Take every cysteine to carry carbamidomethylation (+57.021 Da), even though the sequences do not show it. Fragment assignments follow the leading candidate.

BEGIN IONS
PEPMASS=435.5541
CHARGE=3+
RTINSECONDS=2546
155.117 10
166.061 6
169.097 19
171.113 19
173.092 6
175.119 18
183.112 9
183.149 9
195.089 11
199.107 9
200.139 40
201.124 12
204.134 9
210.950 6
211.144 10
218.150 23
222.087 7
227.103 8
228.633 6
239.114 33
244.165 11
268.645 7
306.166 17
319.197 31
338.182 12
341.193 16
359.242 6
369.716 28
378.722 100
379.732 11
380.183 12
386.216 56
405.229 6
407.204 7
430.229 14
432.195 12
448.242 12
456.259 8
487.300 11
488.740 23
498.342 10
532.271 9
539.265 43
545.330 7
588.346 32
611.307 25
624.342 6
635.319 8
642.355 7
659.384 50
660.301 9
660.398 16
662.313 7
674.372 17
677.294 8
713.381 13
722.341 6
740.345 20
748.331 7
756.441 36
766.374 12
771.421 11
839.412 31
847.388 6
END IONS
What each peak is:
m/z 218.15: y2
m/z 319.20: y3
m/z 448.24: y4
m/z 611.31: y5
m/z 740.35: y6
m/z 839.41: y7
m/z 488.74: y8 2+
m/z 539.27: y9 2+
m/z 201.12: y2-NH3
m/z 430.23: y4-H2O
m/z 722.34: y6-H2O
m/z 200.14: a2
m/z 338.18: THV internal
Suggested sequence: NITHVEYETAK (99%)
Modifications: none; Formula: C57H89N15O20; Precursor error: -0.3 ppm; Explained intensity: 27%; Cleavages seen: 8 of 10; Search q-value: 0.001; Source protein: Elongation factor Tu (tufA, O66429); Observed mass: 1303.640 Da

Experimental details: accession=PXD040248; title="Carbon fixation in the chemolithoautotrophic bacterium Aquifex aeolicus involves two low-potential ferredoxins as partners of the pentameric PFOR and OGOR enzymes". The sample derives from Aquifex aeolicus. Protease: trypsin. Acquisition: HCD on Q Exactive.